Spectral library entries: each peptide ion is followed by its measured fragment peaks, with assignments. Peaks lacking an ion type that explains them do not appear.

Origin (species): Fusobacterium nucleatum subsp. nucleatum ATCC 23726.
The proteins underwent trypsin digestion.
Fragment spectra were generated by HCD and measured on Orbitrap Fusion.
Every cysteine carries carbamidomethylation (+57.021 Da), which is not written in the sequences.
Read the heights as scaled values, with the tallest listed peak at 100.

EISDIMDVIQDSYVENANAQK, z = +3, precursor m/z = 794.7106
186.0873 (27%) internal NA
200.1034 (16%) internal AQ
201.1237 (26%) internal IS
215.1393 (75%) a2
225.1238 (25%) b2-H2O
229.1183 (18%) internal DI
242.1501 (18%) internal IQ
243.1342 (21%) b2
244.0932 (24%) internal QD
245.1300 (12%) internal IM
247.0752 (22%) internal MD
258.1451 (27%) y2-NH3
275.1718 (13%) y2
316.1507 (21%) internal ISD
346.1438 (25%) internal MDV
346.2091 (23%) y3
357.1774 (13%) internal IQD
360.1592 (21%) internal DIM
427.1829 (45%) b4-H2O
445.1938 (37%) b4
460.2523 (34%) y4
475.1869 (14%) internal DIMD
530.2850 (12%) a5
531.2895 (25%) y5
540.2676 (35%) b5-H2O
558.2781 (23%) b5
645.3333 (51%) y6
756.3633 (17%) y7-H2O
757.3510 (14%) y7-NH3
774.3752 (100%) y7
804.3466 (27%) b7
873.4437 (68%) y8
903.4136 (27%) b8
1036.5061 (22%) y9
1123.5308 (25%) y10
1238.5669 (27%) y11
1349.6052 (14%) y12-NH3
Reliability: confident, 99%

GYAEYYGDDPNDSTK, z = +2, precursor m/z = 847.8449
147.1129 (13%) y1
173.0923 (5%) internal AE-CO
193.0975 (43%) a2
201.0873 (30%) internal AE
221.0925 (48%) b2
235.1084 (4%) internal YA
248.1609 (4%) y2
292.1299 (30%) b3
327.1310 (15%) internal DPN
335.1934 (12%) y3
364.1514 (10%) internal YAE
384.1566 (6%) internal YYG
393.1781 (7%) a4
414.1636 (5%) internal PNDS
421.1731 (11%) b4
442.1581 (5%) internal DDPN
450.2207 (10%) y4
451.1476 (4%) internal YGDD
564.2635 (5%) y5
643.3063 (9%) y6-H2O
644.2932 (6%) y6-NH3
661.3171 (100%) y6
776.3445 (14%) y7
891.3710 (5%) y8
948.3924 (35%) y9
1111.4553 (27%) y10
1274.5193 (12%) y11
Reliability: confident, 99%

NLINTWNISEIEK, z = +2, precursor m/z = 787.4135
147.1129 (15%) y1
159.0919 (16%) immonium W
200.1396 (100%) a2
228.1346 (56%) b2
258.1452 (10%) y2-H2O
276.1559 (9%) y2
341.2188 (20%) b3
389.2405 (9%) y3
518.2837 (7%) y4
605.3151 (28%) y5
718.3989 (12%) y6
832.4413 (18%) y7
1018.5286 (20%) y8
1119.5668 (9%) y9
1216.5916 (7%) y10-NH3
1233.6139 (12%) y10
Reliability: confident, 99%